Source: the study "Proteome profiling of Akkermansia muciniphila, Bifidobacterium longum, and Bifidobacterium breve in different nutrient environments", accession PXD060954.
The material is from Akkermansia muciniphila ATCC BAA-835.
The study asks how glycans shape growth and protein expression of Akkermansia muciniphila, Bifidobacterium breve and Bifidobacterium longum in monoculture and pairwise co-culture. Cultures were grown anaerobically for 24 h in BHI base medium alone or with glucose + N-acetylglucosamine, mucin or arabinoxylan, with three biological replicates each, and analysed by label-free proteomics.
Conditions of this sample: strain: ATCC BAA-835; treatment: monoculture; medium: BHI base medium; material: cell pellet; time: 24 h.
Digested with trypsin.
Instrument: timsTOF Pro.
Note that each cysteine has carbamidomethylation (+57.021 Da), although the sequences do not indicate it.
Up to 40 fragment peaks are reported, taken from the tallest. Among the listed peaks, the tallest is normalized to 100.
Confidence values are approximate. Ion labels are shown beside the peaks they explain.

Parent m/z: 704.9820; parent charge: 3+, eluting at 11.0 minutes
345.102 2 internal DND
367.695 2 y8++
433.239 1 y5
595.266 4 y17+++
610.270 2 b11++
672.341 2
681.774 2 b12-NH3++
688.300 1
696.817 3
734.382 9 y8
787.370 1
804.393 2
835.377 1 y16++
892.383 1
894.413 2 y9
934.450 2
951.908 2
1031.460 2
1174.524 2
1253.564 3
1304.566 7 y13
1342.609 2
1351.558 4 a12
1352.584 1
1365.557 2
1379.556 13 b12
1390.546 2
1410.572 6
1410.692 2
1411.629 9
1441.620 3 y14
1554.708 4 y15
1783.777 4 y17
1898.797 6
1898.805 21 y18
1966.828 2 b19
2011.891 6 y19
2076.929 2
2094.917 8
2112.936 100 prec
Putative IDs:
1. TIDNDLHGTDHCPGFGSAAK - high
Modifications: only the fixed ones
Calculated mass: 2111.9331 Da
Intensity explained: 75%
Cleavages seen: 11 of 19
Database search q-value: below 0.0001
Species: Akkermansia muciniphila
Order not shown by the fragments: G8-H11, P13-F15, G16-A19